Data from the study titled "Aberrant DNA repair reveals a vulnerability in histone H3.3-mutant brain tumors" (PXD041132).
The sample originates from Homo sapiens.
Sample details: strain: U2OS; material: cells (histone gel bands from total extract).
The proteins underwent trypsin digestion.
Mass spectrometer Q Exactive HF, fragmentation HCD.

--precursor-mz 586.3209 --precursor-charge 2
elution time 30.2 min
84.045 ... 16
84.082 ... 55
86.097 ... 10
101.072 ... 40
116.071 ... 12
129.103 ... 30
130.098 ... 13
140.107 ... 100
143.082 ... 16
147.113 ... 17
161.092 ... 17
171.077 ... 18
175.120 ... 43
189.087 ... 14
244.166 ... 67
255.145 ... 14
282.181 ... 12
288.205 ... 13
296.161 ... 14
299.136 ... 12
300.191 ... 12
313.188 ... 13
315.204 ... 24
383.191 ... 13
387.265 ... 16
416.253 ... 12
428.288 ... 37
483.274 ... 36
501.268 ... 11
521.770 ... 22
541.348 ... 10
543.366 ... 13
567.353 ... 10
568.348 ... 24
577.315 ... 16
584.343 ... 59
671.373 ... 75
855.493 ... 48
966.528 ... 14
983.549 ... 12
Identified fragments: 84.045 [Q-NH3 immonium]; 84.082 [K-NH3 immonium]; 101.072 [Q immonium]; 129.103 [y1-H2O]; 147.113 [y1]; 161.092 [a2]; 171.077 [b2-H2O]; 189.087 [b2]; 244.166 [y2]; 299.136 [b3-H2O]; 313.188 [int(QK(+56.03))]; 315.204 [y3]; 416.253 [y4]; 483.274 [y9-H2O++]; 501.268 [b4]; 577.315 [parent-H2O++]; 584.343 [y6]; 671.373 [y7]; 855.493 [y8]; 966.528 [y9-NH3]; 983.549 [y9]
Proposed peptide: STQK(+56.03)SPATAPK (0.90)
Modified residues: propionylation on K4
Calculated monoisotopic mass: 1170.6245 Da
Bonds covered: 8 of 10
Observed mass: 1170.627 Da